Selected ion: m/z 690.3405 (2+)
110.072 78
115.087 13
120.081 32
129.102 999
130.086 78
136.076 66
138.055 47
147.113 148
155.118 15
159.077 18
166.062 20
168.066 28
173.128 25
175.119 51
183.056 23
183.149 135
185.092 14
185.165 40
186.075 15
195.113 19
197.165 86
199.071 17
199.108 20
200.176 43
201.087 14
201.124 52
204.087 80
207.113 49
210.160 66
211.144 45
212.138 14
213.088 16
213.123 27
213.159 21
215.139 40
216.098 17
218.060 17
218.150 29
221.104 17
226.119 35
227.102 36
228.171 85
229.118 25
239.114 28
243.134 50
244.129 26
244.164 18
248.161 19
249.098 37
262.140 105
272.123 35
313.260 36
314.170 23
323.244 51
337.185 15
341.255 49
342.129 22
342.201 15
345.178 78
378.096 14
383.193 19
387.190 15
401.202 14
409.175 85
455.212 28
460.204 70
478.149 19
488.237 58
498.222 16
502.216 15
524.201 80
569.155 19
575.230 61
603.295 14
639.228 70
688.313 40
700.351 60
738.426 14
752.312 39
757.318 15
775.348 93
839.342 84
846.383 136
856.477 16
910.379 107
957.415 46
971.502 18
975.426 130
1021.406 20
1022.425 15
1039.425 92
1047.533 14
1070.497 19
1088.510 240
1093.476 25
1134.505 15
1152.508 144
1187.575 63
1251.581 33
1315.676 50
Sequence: KVIEASLDDM[Oxidation]DK, probability 0.99
PTMs: oxidation on M10; Formula: C57H98N14O23S; Calculated monoisotopic mass: 1378.6650 Da; Precursor error: +1.1 ppm; Share of listed intensity explained: 65%; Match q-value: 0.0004; Protein's organism: Spodoptera frugiperda; Peptide ends: one end was not made by the enzyme; Stretches of unproven order: none
Peak identities: y1-H2O = 129.102 | y1-NH3 = 130.086 | y1 = 147.113 | a2 = 200.176 | b2-H2O = 210.160 | b2-NH3 = 211.144 | b2 = 228.171 | y2-H2O = 244.129 | y2 = 262.140 | a3 = 313.260 | IEA internal = 314.170 | b3-H2O = 323.244 | b3 = 341.255 | VIE internal = 342.201 | y3-CH4SO = 345.178 | DDM[Oxidation] internal = 378.096 | ASLD internal = 387.190 | IEAS internal = 401.202 | y3 = 409.175 | y4-CH4SO = 460.204 | y4 = 524.201 | y5-CH4SO = 575.230 | y5 = 639.228 | y6-CH4SO = 688.313 | y6 = 752.312 | y7-CH4SO = 775.348 | y7 = 839.342 | y8-CH4SO = 846.383 | b8 = 856.477 | y8 = 910.379 | b9 = 971.502 | y9-CH4SO = 975.426 | y9-H2O = 1021.406 | y9 = 1039.425 | y10-CH4SO = 1088.510 | y10-H2O = 1134.505 | y10 = 1152.508 | y11-CH4SO = 1187.575 | y11 = 1251.581

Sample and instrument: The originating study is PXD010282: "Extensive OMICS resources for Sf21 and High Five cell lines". The study covers Spodoptera frugiperda and Trichoplusia ni. Recorded for this sample: strain: Sf21; material: cells; extract: tryptic peptides, high pH reversed-phase prefractionated; method: MaxQuant Andromeda peak list, HCD FTMS. The digestion used trypsin. The software merged each recognised isotope cluster into one peak at charge 1.